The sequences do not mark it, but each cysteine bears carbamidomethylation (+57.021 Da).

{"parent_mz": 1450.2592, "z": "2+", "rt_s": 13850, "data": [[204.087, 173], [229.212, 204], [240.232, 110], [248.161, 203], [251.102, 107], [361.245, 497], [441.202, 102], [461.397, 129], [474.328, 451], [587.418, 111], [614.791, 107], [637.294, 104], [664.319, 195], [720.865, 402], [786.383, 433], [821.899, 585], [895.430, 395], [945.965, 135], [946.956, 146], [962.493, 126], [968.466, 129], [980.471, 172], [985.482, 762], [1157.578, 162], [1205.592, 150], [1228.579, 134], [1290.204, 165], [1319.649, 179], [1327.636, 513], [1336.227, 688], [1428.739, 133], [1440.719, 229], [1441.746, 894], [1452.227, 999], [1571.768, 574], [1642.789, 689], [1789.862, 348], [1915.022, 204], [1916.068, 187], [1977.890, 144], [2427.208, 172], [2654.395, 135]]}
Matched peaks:
248.161,y2 +TK
361.245,y3 +L
474.328,y4 +I
587.418,y5 +I
1915.022,y17
1336.227,y23^2
985.482,b8
1228.579,b10 +NE
1327.636,b11 +V
1440.719,b12 +L
720.865,b12^2
1571.768,b13 +M
786.383,b13^2
1642.789,b14 +A
821.899,b14^2
1789.862,b15 +F
895.430,b15^2
945.965,b16^2 +T
2654.395,y23-NH3
968.466,b8-NH3
980.471,b17-H2O^2
1441.746,prec-NH3^2
251.102,internal SY
Candidates, best first:
* [Acetyl]-ADLRQLMDNEVLMAFTSYATIILTK, 99%
Modified residues: acetylation on the N-terminus | Theoretical neutral mass: 2898.4871 Da | Bonds covered: 13 of 24 | Protein match: Microsomal glutathione S-transferase 1 (Mgst1, Q91VS7)

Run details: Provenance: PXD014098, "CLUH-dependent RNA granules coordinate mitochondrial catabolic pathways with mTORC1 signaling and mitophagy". The sample material stems from Mus musculus. Conditions of this sample: material: primary hepatocytes; genotype: liver-specific Cluh knockout. Peptides were produced with trypsin as the protease. Run on Q Exactive, fragmented with HCD.